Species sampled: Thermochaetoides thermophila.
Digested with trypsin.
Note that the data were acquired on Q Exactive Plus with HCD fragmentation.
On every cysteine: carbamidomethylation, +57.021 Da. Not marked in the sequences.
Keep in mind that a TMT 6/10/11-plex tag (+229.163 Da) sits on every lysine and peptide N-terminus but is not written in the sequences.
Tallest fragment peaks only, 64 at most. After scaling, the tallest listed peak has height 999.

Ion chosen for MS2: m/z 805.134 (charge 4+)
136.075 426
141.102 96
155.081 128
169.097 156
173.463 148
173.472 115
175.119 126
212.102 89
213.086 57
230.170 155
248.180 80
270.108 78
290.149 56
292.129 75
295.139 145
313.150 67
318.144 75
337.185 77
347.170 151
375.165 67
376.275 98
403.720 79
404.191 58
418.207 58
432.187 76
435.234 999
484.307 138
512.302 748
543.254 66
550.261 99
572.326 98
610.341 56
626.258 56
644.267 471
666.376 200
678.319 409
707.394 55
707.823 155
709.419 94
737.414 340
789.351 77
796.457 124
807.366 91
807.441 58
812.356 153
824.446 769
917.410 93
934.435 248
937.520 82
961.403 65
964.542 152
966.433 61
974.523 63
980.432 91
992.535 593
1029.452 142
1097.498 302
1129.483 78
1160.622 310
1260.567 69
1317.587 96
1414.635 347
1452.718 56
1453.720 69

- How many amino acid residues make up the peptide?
  The peptide has 31 residues.

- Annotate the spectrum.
  y1 +R: 175.119
y3 +PY: 435.234
y4 +D: 550.261
y6 +GA: 678.319
y8 +QQ: 934.435
y9 +Y: 1097.498
y10 +Y: 1260.567
y11 +G: 1317.587
y12 +P: 1414.635
y12^2: 707.823
y19^2: 1029.452
b4: 512.302
b6 +PG: 666.376
b7 +A: 737.414
b8 +S: 824.446
b10 +PA: 992.535
b12 +PA: 1160.622
y3-NH3: 418.207
y7-NH3: 789.351
y8-NH3: 917.410
b10-H2O: 974.523
a4: 484.307
a7: 709.419
a10: 964.542
AP-CO internal: 141.102
PG internal: 155.081
AP internal: 169.097
PGG internal: 212.102
PD internal: 213.086
GPD internal: 270.108
YQ internal: 292.129
PGAS internal: 313.150
YGP internal: 318.144
PAPA internal: 337.185
PGGY internal: 375.165
PGGYG internal: 432.187
PAPGGY internal: 543.254
immonium Y: 136.075
whole tag: 230.170

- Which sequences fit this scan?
    GPGAPGASPAPAPGGYGPDPGYYQQGADPYR, 99%

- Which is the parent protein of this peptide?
  Chitin synthase (CTHT_0051660, G0SDG1, Chaetomium thermophilum), residues 72 to 102.

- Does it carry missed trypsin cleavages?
  None present.